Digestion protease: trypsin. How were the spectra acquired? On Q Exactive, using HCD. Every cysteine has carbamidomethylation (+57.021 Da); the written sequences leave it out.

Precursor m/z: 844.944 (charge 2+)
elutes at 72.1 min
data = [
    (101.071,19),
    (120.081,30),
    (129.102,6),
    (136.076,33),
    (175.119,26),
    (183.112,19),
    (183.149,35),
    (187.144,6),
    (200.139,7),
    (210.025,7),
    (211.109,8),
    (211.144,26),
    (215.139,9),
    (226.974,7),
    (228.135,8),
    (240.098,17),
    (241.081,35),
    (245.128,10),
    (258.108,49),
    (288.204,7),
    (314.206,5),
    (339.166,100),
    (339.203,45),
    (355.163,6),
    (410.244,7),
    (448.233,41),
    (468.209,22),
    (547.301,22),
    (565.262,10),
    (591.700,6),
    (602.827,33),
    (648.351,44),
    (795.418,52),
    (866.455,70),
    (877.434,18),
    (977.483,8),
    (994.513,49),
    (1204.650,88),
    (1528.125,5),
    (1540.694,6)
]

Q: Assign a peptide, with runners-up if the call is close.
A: QVQEPLQAFTVCLR
Conf.: near certain

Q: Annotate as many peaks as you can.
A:
* 339.166 = b3-NH3
* 1204.650 = y10
* 866.455 = y7
* 795.418 = y6
* 994.513 = y8
* 258.108 = internal QE
* 339.203 = internal PLQ
* 648.351 = y5
* 448.233 = y3
* 183.149 = internal PL-CO
* 602.827 = y10++
* 120.081 = immonium F
* 175.119 = y1
* 211.144 = internal PL
* 547.301 = y4
* 468.209 = b4-NH3
* 101.071 = a1
* 877.434 = b8-NH3
* 240.098 = internal QE-H2O
* 565.262 = b5-NH3
* 228.135 = b2
* 977.483 = y8-NH3
* 211.109 = b2-NH3
* 200.139 = a2
* 288.204 = y2
* 355.163 = internal QEP

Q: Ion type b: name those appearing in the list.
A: b2.

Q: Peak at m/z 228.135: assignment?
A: m/z: 228.135 | Ion: b2 | Description: the first 2 residues (QV), charge 1+

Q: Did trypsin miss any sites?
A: No site was missed.